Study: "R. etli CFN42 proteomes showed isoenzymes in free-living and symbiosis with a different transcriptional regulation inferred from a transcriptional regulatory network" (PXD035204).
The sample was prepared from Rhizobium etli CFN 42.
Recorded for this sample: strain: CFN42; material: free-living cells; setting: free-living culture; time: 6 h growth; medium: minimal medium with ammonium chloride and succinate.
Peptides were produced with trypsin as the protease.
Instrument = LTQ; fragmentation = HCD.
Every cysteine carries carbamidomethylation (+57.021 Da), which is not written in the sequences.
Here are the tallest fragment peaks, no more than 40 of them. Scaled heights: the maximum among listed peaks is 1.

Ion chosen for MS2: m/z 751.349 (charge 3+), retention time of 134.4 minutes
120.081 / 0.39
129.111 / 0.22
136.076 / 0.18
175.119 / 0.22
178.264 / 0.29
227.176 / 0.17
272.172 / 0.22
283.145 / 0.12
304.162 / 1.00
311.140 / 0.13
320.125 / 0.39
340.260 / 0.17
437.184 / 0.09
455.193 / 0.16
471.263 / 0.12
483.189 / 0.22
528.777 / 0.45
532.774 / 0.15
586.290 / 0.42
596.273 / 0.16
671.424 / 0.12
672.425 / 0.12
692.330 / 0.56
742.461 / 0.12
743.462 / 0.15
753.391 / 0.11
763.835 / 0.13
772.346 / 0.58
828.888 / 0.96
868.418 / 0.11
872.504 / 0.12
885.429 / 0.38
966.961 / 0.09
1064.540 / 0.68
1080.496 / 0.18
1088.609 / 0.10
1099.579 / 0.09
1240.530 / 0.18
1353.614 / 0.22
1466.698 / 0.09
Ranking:
#1 GDFYILCPDN(+0.98)DVARPVDER - confident
Explained intensity: 66%
Bonds covered: 10 of 18
Protein match: Probable oxidoreductase protein (RHE_CH03925, Q2K3B6)
Organism: Rhizobium etli
Fragment ions:
120.081 / 0.39 = immonium F
129.111 / 0.22 = unassigned
136.076 / 0.18 = immonium Y
175.119 / 0.22 = y1
178.264 / 0.29 = unassigned
227.176 / 0.17 = int(IL)
272.172 / 0.22 = unassigned
283.145 / 0.12 = int(FY-28)
304.162 / 1.00 = y2
311.140 / 0.13 = int(FY)
320.125 / 0.39 = b3
340.260 / 0.17 = unassigned
437.184 / 0.09 = unassigned
455.193 / 0.16 = a4
471.263 / 0.12 = y8(2+)
483.189 / 0.22 = b4
528.777 / 0.45 = y9(2+)
532.774 / 0.15 = unassigned
586.290 / 0.42 = y10(2+)
596.273 / 0.16 = b5
671.424 / 0.12 = unassigned
672.425 / 0.12 = unassigned
692.330 / 0.56 = y12(2+)
742.461 / 0.12 = unassigned
743.462 / 0.15 = unassigned
753.391 / 0.11 = unassigned
763.835 / 0.13 = y13-17(2+)
772.346 / 0.58 = y13(2+)
828.888 / 0.96 = y14(2+)
868.418 / 0.11 = unassigned
872.504 / 0.12 = unassigned
885.429 / 0.38 = y15(2+)
966.961 / 0.09 = y16(2+)
1064.540 / 0.68 = unassigned
1080.496 / 0.18 = unassigned
1088.609 / 0.10 = unassigned
1099.579 / 0.09 = unassigned
1240.530 / 0.18 = unassigned
1353.614 / 0.22 = unassigned
1466.698 / 0.09 = unassigned